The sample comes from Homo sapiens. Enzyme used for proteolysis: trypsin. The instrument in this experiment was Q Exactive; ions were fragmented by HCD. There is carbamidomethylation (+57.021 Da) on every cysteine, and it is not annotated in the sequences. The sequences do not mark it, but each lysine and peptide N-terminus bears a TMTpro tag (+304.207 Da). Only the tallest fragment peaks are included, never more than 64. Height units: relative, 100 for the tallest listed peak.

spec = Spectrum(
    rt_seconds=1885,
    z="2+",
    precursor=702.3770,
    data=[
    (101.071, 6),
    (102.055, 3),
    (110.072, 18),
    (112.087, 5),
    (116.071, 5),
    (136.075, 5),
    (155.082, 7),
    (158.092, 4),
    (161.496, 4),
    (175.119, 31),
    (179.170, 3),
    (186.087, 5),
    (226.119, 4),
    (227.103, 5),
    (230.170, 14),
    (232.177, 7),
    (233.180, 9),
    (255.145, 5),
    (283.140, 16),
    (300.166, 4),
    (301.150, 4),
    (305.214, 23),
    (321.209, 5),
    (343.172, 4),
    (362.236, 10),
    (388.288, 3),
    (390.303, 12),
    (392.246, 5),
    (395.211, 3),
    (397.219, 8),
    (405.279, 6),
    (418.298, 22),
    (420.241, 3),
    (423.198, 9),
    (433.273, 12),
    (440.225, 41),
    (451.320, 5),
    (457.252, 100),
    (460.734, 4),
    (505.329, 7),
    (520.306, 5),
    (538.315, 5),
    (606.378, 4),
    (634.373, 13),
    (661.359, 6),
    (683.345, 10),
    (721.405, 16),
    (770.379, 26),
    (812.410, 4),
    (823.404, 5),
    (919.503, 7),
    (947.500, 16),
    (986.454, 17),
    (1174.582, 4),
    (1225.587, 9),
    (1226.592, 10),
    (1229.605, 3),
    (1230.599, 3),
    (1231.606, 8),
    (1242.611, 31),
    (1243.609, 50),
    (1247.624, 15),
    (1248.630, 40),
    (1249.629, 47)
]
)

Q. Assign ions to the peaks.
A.
Imm-Q 101.07
Imm-E 102.06
Imm-R-NH3 112.09
int. PG 155.08
y1-NH3 158.09
y1 175.12
int. GQ 186.09
int. PE 227.10
int. PGQ 283.14
cleaved tag 305.21
y3-NH3 343.17
a1 390.30
b1 418.30
y4-NH3 440.23
y4 457.25
b2 505.33
a3 606.38
b3 634.37
y6 683.35
b4 721.41
y7 770.38
a6 919.50
b6 947.50
y9 986.45

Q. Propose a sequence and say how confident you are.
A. ISESPEPGQR
Match confidence: 99%